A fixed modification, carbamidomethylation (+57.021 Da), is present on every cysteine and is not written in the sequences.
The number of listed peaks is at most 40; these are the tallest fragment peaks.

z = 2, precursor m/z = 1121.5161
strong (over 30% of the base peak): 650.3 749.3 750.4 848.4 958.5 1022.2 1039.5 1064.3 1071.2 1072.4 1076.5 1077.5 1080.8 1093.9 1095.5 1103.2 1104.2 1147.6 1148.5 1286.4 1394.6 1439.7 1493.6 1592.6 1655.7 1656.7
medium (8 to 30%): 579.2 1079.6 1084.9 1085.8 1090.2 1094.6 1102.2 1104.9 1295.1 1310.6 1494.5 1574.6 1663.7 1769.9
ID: GSDVDISEEYADLVVASEESK
Match confidence: probable, 90%
Mods: none
Molecular formula: C94H148N22O41
Share of listed intensity explained: 54%
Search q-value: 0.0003
Measured neutral mass: 2241.018 Da
Residues the ladder does not order: G1-I6, S7-E8, D12-L13, S17-K21
Peaks accounted for: 579.2 (y5); 650.3 (y6); 749.3 (y7); 750.4 (y7 M+1); 848.4 (y8); 1076.5 (y10); 1095.5 (b10); 1147.6 (y11); 1148.5 (y11 M+1); 1310.6 (y12); 1394.6 (b13); 1439.7 (y13); 1493.6 (b14); 1494.5 (b14 M+1); 1574.6 (b15-H2O); 1592.6 (b15); 1655.7 (y15); 1656.7 (y15 M+1); 1663.7 (b16)

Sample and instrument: enzyme=trypsin. Fragmentation by CID. Low-resolution MS/MS; allow 0.5 m/z on fragment masses.